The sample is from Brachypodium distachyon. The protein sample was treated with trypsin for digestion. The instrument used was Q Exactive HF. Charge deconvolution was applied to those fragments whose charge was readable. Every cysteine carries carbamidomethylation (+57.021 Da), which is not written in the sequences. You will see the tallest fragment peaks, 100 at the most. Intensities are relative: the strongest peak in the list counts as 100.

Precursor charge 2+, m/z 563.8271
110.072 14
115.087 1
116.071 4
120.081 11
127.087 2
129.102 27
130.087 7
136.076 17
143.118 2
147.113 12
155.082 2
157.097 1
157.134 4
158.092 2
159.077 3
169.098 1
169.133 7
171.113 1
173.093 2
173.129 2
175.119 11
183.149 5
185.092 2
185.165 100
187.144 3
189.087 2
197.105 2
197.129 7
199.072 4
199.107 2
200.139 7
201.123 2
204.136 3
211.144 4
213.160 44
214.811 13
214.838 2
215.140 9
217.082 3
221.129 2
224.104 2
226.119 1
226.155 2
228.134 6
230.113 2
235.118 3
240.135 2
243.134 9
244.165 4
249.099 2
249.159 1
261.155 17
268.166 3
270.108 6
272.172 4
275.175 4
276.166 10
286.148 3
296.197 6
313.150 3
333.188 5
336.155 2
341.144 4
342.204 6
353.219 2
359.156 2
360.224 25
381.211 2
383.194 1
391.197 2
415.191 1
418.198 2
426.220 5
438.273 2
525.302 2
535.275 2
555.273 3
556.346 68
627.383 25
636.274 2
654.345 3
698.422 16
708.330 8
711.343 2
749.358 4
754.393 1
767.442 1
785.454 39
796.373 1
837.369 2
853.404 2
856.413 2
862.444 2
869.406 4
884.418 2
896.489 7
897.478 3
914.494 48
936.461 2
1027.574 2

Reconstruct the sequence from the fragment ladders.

Converting the precursor at m/z 563.8271 (2+) to neutral mass gives 1125.640 Da.

Reading from the C-terminal end, the y series starts at water plus a proton (19.018):
y1 147.113: +128.095 = K
y2 204.136: +57.023 = G
y3 261.155: +57.019 = G
y4 360.224: +99.069 = V
y6 556.346: +196.122 = maybe P + V; order not shown
y7 627.383: +71.037 = A
y8 698.422: +71.039 = A
y9 785.454: +87.032 = S
y10 914.494: +129.040 = E
y11 1027.574: +113.080 = L/I
From the final y ion to the full peptide (MH+): 99.07 = V

b ions in order from the N-terminus, measured from a proton (1.007):
b2 213.160: +212.153 = maybe L/I + V; order not shown
b3 342.204: +129.044 = E
b(n) 767.442: +425.238 = an unresolved gap

What the steps support is VLESAA<gap 196.122>VGGK; they leave the rest open. L is written for L/I.

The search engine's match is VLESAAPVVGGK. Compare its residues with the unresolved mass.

PV weighs 196.121, for the gap of 196.122.
Calculated mass 1125.639 Da; observed 1125.640 Da.

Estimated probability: 99%
Marked peaks: y(1)-H2O (129.10), y(1)-NH3 (130.09), y(1) (147.11), int(VG) (157.10), int(SA) (159.08), int(AP) (169.10), int(PV-CO) (169.13), a(2) (185.17), int(ES-CO) (189.09), int(PV) (197.13), int(ES-H2O) (199.07), y(2) (204.14), b(2) (213.16), int(LE-CO) (215.14), int(ES) (217.08), int(SAA) (230.11), int(AAP) (240.14), int(LE) (243.13), y(3) (261.16), int(APV) (268.17), int(PVV) (296.20), b(3) (342.20), int(PVVG) (353.22), int(ESAA) (359.16), y(4) (360.22), y(6) (556.35), y(7) (627.38), y(8) (698.42), b(8) (767.44), y(9) (785.45), y(10)-H2O (896.49), y(10)-NH3 (897.48), y(10) (914.49), y(11) (1027.57)